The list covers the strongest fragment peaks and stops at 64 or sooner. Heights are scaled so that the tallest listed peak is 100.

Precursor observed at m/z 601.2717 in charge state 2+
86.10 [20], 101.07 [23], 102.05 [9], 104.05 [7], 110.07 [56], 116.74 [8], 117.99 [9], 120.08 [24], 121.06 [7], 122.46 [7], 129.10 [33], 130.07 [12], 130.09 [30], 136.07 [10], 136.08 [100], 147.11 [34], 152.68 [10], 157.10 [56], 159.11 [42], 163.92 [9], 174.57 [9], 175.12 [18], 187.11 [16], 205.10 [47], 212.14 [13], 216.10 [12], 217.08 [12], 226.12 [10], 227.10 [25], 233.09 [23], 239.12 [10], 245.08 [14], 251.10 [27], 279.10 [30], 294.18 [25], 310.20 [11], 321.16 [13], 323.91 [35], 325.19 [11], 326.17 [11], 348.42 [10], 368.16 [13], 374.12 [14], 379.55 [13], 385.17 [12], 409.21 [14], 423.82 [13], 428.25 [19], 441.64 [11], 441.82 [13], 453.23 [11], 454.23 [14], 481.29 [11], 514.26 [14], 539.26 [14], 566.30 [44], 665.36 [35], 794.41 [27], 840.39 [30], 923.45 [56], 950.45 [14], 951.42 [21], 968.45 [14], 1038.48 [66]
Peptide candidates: {"YDEEVEVYR": "99%"}
Mods: none | Error: -0.9 ppm | Cleavages seen: 6 of 8 | Protein: Transmembrane protein 201 (TMEM201, Q5SNT2) | Observed mass: 1200.529 Da | Residues whose order the peaks leave open: E6-Y8
Marked peaks:
86.10 [20] = unassigned, 101.07 [23] = unassigned, 102.05 [9] = imm. E, 104.05 [7] = unassigned, 110.07 [56] = unassigned, 116.74 [8] = unassigned, 117.99 [9] = unassigned, 120.08 [24] = unassigned, 121.06 [7] = unassigned, 122.46 [7] = unassigned, 129.10 [33] = unassigned, 130.07 [12] = unassigned, 130.09 [30] = unassigned, 136.07 [10] = unassigned, 136.08 [100] = imm. Y, 147.11 [34] = unassigned, 152.68 [10] = unassigned, 157.10 [56] = unassigned, 159.11 [42] = unassigned, 163.92 [9] = unassigned, 174.57 [9] = unassigned, 175.12 [18] = y1, 187.11 [16] = unassigned, 205.10 [47] = unassigned, 212.14 [13] = unassigned, 216.10 [12] = unassigned, 217.08 [12] = unassigned, 226.12 [10] = unassigned, 227.10 [25] = unassigned, 233.09 [23] = unassigned, 239.12 [10] = unassigned, 245.08 [14] = unassigned, 251.10 [27] = a2, 279.10 [30] = b2, 294.18 [25] = unassigned, 310.20 [11] = unassigned, 321.16 [13] = y2-NH3, 323.91 [35] = unassigned, 325.19 [11] = unassigned, 326.17 [11] = unassigned, 348.42 [10] = unassigned, 368.16 [13] = unassigned, 374.12 [14] = int(DEE), 379.55 [13] = unassigned, 385.17 [12] = unassigned, 409.21 [14] = unassigned, 423.82 [13] = unassigned, 428.25 [19] = unassigned, 441.64 [11] = unassigned, 441.82 [13] = unassigned, 453.23 [11] = unassigned, 454.23 [14] = unassigned, 481.29 [11] = unassigned, 514.26 [14] = unassigned, 539.26 [14] = unassigned, 566.30 [44] = y4, 665.36 [35] = y5, 794.41 [27] = y6, 840.39 [30] = unassigned, 923.45 [56] = y7, 950.45 [14] = unassigned, 951.42 [21] = unassigned, 968.45 [14] = unassigned, 1038.48 [66] = y8

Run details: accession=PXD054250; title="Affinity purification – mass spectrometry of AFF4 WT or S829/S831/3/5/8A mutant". The analysed material came from Homo sapiens. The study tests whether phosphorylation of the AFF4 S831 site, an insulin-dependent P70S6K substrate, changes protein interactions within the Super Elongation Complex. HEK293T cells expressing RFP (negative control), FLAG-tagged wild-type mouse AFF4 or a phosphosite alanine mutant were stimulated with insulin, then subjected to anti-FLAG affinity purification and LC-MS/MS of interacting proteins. Recorded for this sample: strain: HEK293T; material: cells; treatment: insulin; dose: 100 nM; time: 30 min; extract: anti-FLAG immunoprecipitation. Peptides were generated by digestion with trypsin. Instrument for these spectra: Orbitrap Fusion Lumos. Note that fragments of known charge are reported as if singly charged.